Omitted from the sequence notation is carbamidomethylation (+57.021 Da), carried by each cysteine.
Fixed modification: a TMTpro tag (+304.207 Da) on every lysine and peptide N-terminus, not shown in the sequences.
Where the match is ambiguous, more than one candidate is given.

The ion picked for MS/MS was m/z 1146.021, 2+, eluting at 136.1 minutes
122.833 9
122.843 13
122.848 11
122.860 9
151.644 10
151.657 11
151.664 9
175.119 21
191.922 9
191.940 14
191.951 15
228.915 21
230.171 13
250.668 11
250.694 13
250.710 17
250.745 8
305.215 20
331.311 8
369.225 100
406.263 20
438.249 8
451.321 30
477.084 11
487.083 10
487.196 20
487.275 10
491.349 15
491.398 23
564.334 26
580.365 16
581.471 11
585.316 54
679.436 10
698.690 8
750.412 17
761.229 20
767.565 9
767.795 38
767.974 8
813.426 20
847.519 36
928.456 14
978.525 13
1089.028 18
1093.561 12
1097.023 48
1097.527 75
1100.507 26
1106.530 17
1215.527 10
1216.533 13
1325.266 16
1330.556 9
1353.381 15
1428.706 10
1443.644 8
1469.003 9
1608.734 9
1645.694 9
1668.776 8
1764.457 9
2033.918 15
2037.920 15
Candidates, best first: {"TSAWLDDGDDLDFS(ph)PPR": "very high"}
Cleavages seen: 7 of 16; Protein: Rho GTPase-activating protein 33 (Arhgap33, Q80YF9); Taxon: Mus musculus; Residues whose order the peaks leave open: S2-A3, L5-D6, D7-D12, F13-S14
Interpreted peaks:
122.833 9 n/a
122.843 13 n/a
122.848 11 n/a
122.860 9 n/a
151.644 10 n/a
151.657 11 n/a
151.664 9 n/a
175.119 21 y1+
191.922 9 n/a
191.940 14 n/a
191.951 15 n/a
228.915 21 n/a
230.171 13 n/a
250.668 11 n/a
250.694 13 n/a
250.710 17 n/a
250.745 8 n/a
305.215 20 intact tag
331.311 8 n/a
369.225 100 y3+
406.263 20 b1+
438.249 8 y4-H3PO4+
451.321 30 n/a
477.084 11 n/a
487.083 10 n/a
487.196 20 n/a
487.275 10 n/a
491.349 15 n/a
491.398 23 n/a
564.334 26 b3+
580.365 16 n/a
581.471 11 n/a
585.316 54 y5-H3PO4+
679.436 10 n/a
698.690 8 n/a
750.412 17 b4+
761.229 20 n/a
767.565 9 n/a
767.795 38 n/a
767.974 8 n/a
813.426 20 y7-H3PO4+
847.519 36 n/a
928.456 14 y8-H3PO4+
978.525 13 b6+
1089.028 18 n/a
1093.561 12 n/a
1097.023 48 precursor-H3PO4++
1097.527 75 precursor-H3PO4++ isotope
1100.507 26 y10-H3PO4+
1106.530 17 n/a
1215.527 10 y11-H3PO4+
1216.533 13 y11-H3PO4+ isotope
1325.266 16 n/a
1330.556 9 y12-H3PO4+
1353.381 15 n/a
1428.706 10 n/a
1443.644 8 y13-H3PO4+
1469.003 9 n/a
1608.734 9 b12+
1645.694 9 n/a
1668.776 8 n/a
1764.457 9 n/a
2033.918 15 n/a
2037.920 15 n/a

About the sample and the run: The sample material stems from Mus musculus. Sample conditions: material: whole brain; time: postnatal day 21; extract: phosphopeptide immunoaffinity enrichment. Protease used: trypsin. Instrument and fragmentation method: Orbitrap Fusion, HCD.